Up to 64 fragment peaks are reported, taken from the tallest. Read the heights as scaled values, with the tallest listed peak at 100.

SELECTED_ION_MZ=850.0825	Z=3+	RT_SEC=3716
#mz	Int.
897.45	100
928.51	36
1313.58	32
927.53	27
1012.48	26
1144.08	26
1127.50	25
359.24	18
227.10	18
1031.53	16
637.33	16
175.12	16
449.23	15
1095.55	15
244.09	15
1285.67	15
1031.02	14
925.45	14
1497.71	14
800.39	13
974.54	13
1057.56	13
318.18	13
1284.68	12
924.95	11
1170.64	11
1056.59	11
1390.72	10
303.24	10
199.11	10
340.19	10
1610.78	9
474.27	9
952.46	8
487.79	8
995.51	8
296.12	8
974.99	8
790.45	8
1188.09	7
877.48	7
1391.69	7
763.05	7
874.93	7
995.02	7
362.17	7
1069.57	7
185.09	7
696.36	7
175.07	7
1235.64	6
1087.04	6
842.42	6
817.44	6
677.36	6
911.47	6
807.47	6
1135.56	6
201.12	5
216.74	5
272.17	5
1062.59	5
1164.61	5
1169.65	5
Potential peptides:
1. SSSPELVTHLK[Propionyl]WDDPYYDIAR, probability 90%
Chemical formula: C116H170N28O37 | Mass error: -1.0 ppm | Backbone bonds with an ion: 16 of 20 | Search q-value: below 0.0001 | Source protein: Rho GTPase-activating protein 1 (ARHGAP1, Q07960) | Position in protein: 49-69 | Measured neutral mass: 2547.226 Da
Fragment matches: 175.07 b2; 175.12 y1; 185.09 internal SP; 199.11 internal PE-28; 201.12 internal VT; 227.10 internal PE; 244.09 b3-18; 340.19 internal PEL; 359.24 y3; 449.23 y7^2; 474.27 y4; 637.33 y5; 677.36 internal PELVTH; 763.05 y18^3; 800.39 y6; 874.93 b15^2; 897.45 y7; 924.95 y14^2; 925.45 y14^2 13C; 1012.48 y8; 1031.02 y16^2; 1087.04 y17-17^2; 1095.55 y17^2; 1127.50 y9; 1135.56 y18-17^2; 1144.08 y18^2; 1313.58 y10; 1497.71 y11; 1610.78 y12

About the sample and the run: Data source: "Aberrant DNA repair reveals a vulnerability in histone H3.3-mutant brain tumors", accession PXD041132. Sample from Homo sapiens. Sample details: strain: U2OS; material: cells (histone gel bands from total extract). The digestion used trypsin. The peptide ions were fragmented by HCD; the mass spectrometer was Q Exactive HF.